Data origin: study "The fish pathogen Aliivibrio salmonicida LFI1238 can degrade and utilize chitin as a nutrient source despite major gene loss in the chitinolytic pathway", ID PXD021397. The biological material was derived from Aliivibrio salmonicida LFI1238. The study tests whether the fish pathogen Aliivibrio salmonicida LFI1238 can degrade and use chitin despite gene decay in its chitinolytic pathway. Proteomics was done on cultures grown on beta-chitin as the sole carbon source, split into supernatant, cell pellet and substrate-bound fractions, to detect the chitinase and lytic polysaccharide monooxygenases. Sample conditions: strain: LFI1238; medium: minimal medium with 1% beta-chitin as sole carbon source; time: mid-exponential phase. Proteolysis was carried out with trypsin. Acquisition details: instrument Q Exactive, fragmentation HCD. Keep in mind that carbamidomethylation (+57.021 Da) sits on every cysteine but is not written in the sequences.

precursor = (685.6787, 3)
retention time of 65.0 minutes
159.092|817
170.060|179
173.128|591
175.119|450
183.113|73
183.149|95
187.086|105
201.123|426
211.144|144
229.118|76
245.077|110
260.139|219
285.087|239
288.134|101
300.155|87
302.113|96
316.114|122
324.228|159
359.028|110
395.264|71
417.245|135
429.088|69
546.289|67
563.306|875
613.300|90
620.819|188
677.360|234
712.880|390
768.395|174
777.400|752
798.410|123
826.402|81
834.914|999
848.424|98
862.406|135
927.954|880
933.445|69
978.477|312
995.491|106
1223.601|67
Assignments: 175.12 is y1+, 417.25 is y3+, 546.29 is y4+, 563.31 is y8++, 620.82 is y9++, 677.36 is y10++, 712.88 is y11++, 777.40 is y12++, 834.91 is y13++, 927.95 is y14++, 978.48 is y15++, 201.12 is b2+, 848.42 is y6-NH3+, 995.49 is y7-NH3+, 1223.60 is y9-NH3+, 768.40 is y12-H2O++, 826.40 is y13-NH3++, 183.11 is b2-H2O+, 173.13 is a2+, 229.12 is LD internal, 245.08 is DE internal, 260.14 is TW-CO internal, 288.13 is TW internal, 300.16 is ALD internal, 302.11 is WD internal, 316.11 is DEA internal, 159.09 is immonium W
ID: VTWDEALDLFYRELER
P(correct): 0.99
Matched intensity: 84%
Protein match: Trimethylamine-N-oxide reductase (torA, B6ES41)
Residues: 116-131
Order taken from the database: L9-R12, L14-E15